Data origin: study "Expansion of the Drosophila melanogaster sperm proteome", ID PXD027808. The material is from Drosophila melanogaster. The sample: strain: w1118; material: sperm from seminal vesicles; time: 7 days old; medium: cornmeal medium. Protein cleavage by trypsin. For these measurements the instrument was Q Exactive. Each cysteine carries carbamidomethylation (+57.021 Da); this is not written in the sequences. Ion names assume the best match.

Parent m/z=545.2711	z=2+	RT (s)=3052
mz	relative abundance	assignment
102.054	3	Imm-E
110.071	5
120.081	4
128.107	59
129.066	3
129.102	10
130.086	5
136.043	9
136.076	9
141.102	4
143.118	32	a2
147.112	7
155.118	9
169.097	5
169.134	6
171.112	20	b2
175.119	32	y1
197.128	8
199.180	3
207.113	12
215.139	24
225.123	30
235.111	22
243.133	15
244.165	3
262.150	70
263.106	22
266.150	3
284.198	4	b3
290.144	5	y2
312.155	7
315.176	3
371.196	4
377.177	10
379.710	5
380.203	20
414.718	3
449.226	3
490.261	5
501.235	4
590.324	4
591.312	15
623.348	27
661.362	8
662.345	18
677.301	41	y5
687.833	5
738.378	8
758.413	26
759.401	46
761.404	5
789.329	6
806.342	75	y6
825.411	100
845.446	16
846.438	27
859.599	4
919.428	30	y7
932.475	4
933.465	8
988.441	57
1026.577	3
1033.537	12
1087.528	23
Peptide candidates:
* GLIECNIDR | 98%
Modified residues: only the fixed ones
Elemental formula: C44H76N14O16S
Calculated monoisotopic mass: 1088.5284 Da
Matched intensity: 22%
Bond coverage: 5 of 8
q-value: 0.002
Observed mass: 1088.528 Da
Residues the ladder does not order: G1-L2, C5-I7